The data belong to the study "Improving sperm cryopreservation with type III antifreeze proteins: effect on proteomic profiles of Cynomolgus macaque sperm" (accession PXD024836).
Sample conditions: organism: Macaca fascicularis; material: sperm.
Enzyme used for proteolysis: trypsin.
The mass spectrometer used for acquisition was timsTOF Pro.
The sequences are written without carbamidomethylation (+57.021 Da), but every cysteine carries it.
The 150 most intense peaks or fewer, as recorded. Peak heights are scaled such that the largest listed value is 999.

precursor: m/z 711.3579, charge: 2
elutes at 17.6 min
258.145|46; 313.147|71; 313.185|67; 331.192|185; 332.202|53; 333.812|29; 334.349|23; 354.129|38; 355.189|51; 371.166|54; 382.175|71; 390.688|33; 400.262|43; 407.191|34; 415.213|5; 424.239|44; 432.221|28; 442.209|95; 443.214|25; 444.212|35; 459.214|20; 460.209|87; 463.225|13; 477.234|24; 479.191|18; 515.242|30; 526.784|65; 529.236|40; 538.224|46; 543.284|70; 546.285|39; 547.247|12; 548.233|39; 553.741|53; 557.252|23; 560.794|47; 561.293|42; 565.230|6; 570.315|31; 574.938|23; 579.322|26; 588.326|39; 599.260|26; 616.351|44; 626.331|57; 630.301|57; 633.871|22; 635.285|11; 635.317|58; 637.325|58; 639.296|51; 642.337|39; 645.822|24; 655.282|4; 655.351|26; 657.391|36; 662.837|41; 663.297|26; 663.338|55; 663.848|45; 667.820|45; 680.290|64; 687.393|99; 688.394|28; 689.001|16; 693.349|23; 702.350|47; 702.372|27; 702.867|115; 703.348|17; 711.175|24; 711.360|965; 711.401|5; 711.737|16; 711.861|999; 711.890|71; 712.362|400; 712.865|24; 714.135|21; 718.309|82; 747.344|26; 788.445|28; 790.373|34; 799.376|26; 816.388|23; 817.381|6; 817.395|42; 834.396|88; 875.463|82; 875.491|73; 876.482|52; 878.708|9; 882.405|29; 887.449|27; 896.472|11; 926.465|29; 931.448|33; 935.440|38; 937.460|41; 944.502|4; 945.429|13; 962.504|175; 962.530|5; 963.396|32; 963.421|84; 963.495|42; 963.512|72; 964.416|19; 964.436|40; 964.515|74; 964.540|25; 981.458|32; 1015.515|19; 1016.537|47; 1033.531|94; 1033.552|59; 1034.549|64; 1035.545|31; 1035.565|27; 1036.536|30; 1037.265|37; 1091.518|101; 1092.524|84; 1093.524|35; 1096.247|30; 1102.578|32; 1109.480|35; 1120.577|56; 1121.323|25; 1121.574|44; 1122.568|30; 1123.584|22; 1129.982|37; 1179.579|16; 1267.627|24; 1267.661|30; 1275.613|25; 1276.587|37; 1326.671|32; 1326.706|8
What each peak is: 331.192 -> y(3) +PSK, 588.326 -> y(5) +EK, 687.393 -> y(6) +V, 788.445 -> y(7) +T, 875.491 -> y(8) +S, 962.504 -> y(9) +S, 1033.552 -> y(10) +A, 1120.577 -> y(11) +S, 560.794 -> y(11)++, 1267.661 -> y(12) +F, 662.837 -> y(13)++ +G, 460.209 -> b(5), 547.247 -> b(6) +S, 834.396 -> b(9) +STV, 963.421 -> b(10) +E, 1091.518 -> b(11) +K, 1275.613 -> b(13) +PS, 313.185 -> y(3)-H2O, 570.315 -> y(5)-H2O, 944.502 -> y(9)-H2O, 1015.515 -> y(10)-H2O, 1016.537 -> y(10)-NH3, 1102.578 -> y(11)-H2O, 371.166 -> b(4)-H2O, 442.209 -> b(5)-H2O, 529.236 -> b(6)-H2O, 816.388 -> b(9)-H2O, 945.429 -> b(10)-H2O, 432.221 -> a(5), 935.440 -> a(10), 702.372 -> precursor-H2O++, 702.867 -> precursor-NH3++, 711.360 -> precursor++, 443.214 -> b(5)-H2O isotope, 561.293 -> y(11)++ isotope, 663.338 -> y(13)++ isotope, 688.394 -> y(6) isotope, 711.861 -> precursor++ isotope, 712.362 -> precursor++ 2nd isotope, 712.865 -> precursor++ 3rd isotope, 964.416 -> b(10) isotope, 1034.549 -> y(10) isotope, 1035.545 -> y(10) 2nd isotope, 1092.524 -> b(11) isotope, 1093.524 -> b(11) 2nd isotope, 1121.574 -> y(11) isotope, 1122.568 -> y(11) 2nd isotope
Best candidate: PGFSASSTVEKPSK
Probability: 0.99
Mods: none
Chemical formula: C62H100N16O22
Precursor mass error: -13.0 ppm
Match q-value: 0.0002
Order taken from the database: P12-S13